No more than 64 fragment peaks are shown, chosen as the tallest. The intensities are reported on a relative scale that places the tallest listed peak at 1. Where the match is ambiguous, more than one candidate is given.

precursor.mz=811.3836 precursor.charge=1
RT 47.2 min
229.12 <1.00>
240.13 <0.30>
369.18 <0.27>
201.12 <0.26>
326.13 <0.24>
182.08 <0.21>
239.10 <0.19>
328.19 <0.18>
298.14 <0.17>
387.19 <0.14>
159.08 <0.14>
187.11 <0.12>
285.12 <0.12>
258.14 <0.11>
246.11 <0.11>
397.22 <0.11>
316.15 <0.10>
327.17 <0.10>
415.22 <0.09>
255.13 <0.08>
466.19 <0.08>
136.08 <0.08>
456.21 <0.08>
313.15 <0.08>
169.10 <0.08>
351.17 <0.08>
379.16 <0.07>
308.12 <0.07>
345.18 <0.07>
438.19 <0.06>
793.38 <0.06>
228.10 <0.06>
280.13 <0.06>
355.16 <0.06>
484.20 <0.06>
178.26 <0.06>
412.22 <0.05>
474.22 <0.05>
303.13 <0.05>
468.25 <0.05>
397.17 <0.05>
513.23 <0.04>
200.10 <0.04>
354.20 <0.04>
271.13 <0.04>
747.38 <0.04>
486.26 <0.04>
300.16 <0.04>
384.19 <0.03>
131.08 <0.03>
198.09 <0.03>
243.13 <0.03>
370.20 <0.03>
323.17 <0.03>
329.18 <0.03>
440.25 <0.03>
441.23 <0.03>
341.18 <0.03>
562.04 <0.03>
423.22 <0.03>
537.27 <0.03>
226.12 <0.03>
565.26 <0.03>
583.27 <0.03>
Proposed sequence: VEVSASGY, 0.99
Molecular formula: C35H54N8O14; Calculated monoisotopic mass: 810.3759 Da; Matched intensity: 68%; Bond coverage: 6 of 7; Protein match: Serine/threonine-protein kinase RIO2 (RIOK2, Q9BVS4); Protein positions: 298-305; Taxon: Homo sapiens; Observed mass: 810.376 Da; Residues whose order the peaks leave open: V1-E2
Peak annotations: 131.08 -> internal SA-28, 136.08 -> Y immonium, 159.08 -> internal SA, 169.10 -> internal VS-18, 182.08 -> y1, 187.11 -> internal VS, 201.12 -> a2, 228.10 -> internal SAS-18, 229.12 -> b2, 239.10 -> y2, 240.13 -> internal VSA-18, 246.11 -> internal SAS, 258.14 -> internal VSA, 298.14 -> internal EVS-18, 303.13 -> internal SASG, 308.12 -> y3-18, 316.15 -> internal EVS, 326.13 -> y3, 328.19 -> b3, 345.18 -> internal VSAS, 379.16 -> y4-18, 387.19 -> internal EVSA, 415.22 -> b4, 466.19 -> y5-18, 468.25 -> b5-18, 484.20 -> y5, 486.26 -> b5, 565.26 -> y6-18, 583.27 -> y6, 793.38 -> precursor-18

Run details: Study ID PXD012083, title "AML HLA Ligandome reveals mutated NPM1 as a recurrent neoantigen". Sample organism: Homo sapiens. Sample conditions: clinical group: acute myeloid leukemia; extract: HLA-bound peptides (immunoprecipitation). Proteolytic digestion was not part of the sample preparation. Note that fragmentation was by HCD.